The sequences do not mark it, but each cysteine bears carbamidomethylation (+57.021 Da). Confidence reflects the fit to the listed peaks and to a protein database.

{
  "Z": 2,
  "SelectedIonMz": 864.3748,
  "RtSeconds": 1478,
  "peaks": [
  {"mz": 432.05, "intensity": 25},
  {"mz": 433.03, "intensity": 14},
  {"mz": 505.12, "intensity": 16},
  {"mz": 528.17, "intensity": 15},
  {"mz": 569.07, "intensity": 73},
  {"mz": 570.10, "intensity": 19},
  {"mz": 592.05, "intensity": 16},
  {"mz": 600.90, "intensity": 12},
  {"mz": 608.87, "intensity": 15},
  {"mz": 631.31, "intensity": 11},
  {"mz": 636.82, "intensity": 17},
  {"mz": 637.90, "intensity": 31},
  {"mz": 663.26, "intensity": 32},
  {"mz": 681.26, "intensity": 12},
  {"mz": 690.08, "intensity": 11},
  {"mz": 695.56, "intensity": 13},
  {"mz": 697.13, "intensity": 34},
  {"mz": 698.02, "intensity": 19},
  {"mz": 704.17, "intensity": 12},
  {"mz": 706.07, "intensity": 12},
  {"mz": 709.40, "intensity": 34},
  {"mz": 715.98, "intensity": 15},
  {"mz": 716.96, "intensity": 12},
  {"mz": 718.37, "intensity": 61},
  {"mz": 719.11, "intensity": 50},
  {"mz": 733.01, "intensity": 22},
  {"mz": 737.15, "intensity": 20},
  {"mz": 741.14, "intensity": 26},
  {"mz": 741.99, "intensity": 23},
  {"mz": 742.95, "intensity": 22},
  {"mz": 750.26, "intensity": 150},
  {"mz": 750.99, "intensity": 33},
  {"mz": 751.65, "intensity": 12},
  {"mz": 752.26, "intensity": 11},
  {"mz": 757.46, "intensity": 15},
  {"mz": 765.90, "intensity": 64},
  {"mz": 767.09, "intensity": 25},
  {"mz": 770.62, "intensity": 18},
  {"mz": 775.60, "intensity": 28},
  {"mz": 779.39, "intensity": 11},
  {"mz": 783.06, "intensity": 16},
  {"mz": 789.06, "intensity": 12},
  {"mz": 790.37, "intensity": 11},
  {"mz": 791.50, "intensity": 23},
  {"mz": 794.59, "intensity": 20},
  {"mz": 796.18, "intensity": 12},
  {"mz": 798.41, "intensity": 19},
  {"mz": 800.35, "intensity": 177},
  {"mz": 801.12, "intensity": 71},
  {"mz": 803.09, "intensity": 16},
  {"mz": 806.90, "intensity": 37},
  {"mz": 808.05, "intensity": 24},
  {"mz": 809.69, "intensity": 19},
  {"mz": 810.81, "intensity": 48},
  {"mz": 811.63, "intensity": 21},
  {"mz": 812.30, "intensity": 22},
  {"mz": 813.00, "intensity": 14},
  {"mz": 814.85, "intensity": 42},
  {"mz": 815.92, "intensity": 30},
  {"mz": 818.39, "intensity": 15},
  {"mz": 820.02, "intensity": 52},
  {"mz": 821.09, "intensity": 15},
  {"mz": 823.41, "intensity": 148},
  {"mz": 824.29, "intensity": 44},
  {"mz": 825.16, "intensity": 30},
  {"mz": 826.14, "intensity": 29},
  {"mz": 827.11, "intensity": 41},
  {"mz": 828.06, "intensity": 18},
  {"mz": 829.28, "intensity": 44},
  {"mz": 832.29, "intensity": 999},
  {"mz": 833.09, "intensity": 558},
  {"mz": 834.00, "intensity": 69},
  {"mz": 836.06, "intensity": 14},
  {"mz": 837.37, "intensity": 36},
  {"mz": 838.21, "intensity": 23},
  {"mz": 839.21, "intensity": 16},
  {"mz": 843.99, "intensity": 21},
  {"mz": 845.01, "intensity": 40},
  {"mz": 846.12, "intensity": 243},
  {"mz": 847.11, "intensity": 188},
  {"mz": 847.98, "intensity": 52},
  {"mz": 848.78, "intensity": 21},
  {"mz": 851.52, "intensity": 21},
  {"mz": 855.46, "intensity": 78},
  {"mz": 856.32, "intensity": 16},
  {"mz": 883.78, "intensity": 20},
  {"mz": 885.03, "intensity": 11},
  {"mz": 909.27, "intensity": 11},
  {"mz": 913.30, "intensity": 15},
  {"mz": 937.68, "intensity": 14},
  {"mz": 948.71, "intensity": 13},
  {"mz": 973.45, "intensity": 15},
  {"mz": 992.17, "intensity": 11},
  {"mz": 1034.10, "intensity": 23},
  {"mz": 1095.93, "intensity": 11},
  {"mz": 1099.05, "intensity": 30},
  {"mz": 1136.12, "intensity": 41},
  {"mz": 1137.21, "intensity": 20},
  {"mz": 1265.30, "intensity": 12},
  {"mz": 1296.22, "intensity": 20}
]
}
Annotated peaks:
* 737.15 = b6-H2O
* 750.26 = y12++
Best candidate: IDM(+15.99)SEYM(+15.99)EQHSVAR
Probability: 90%
Formula: C70H110N20O27S2 | Share of listed intensity explained: 4% | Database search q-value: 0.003 | Neutral mass: 1726.735 Da

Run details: Cleaved with trypsin. The spectra were recorded with CID fragmentation. MS2 resolution: low (0.5 m/z tolerance).